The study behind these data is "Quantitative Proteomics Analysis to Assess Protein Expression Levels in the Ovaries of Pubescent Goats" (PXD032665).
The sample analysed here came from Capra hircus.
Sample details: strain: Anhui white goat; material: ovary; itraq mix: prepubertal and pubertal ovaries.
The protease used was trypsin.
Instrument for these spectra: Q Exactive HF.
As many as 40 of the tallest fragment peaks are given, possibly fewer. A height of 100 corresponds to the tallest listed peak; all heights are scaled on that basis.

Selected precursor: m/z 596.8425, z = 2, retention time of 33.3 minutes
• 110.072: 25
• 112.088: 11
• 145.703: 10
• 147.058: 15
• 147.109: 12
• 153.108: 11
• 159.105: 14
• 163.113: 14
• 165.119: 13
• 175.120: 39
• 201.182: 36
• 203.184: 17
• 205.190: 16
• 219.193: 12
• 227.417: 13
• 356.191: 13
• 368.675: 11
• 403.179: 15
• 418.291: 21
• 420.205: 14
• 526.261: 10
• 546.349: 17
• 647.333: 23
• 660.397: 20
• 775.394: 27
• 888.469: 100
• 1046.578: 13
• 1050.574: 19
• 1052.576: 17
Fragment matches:
175.120	y1
420.205	y3
647.333	y5
775.394	y6
418.291	b1
546.349	b2
660.397	b3
403.179	y3-NH3
356.191	internal-QNL
112.088	imm R-NH3
Proposed peptides:
#1 (itraq8)-LQNLC(pam)AR, 45%
#2 (itraq8)-IQEELTR, 25%
More than one peptide fits the precursor and some of the fragments.